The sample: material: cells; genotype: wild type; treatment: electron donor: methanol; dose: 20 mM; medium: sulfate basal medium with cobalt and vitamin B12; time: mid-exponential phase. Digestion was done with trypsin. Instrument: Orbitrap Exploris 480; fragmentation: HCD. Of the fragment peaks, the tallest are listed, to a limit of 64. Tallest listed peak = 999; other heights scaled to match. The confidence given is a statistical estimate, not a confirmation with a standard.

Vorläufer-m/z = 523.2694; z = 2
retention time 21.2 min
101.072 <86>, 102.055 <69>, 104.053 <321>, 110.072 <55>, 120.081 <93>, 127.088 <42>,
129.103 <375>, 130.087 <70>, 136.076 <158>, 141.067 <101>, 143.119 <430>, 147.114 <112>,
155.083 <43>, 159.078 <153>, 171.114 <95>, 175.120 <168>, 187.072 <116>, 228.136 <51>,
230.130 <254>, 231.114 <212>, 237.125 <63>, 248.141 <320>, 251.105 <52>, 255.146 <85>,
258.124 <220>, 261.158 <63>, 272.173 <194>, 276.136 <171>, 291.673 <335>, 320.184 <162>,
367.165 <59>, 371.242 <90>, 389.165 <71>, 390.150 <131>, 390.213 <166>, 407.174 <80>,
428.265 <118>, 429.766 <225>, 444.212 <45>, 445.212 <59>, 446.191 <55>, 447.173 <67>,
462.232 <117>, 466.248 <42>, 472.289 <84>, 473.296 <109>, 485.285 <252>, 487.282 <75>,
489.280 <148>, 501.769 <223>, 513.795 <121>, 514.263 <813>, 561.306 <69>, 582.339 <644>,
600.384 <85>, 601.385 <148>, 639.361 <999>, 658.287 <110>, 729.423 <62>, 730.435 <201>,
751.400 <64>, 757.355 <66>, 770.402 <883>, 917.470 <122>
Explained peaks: 101.07 is a1, 104.05 is imm M, 120.08 is imm F, 127.09 is GP-CO internal, 155.08 is GP internal, 175.12 is y1, 248.14 is a2, 255.15 is y2-NH3, 258.12 is b2-H2O, 272.17 is y2, 276.14 is b2, 291.67 is y6²⁺, 320.18 is y7²⁺, 371.24 is y3, 389.17 is b3-H2O, 390.15 is b3-NH3, 407.17 is b3, 428.27 is y4, 446.19 is b4-H2O, 447.17 is b4-NH3, 485.29 is y5, 514.26 is precursor-H2O²⁺, 582.34 is y6, 639.36 is y7, 770.40 is y8, 917.47 is y9
Candidates, best first: {"QFMGPGGVPR": "almost certain"}
Elemental formula: C46H72N14O12S
Monoisotopic mass: 1044.5175 Da
Bond coverage: 9 of 9
Protein: Peptidase (C3Y92_02845, A0A4V0YQG6)
Residues whose order the peaks leave open: none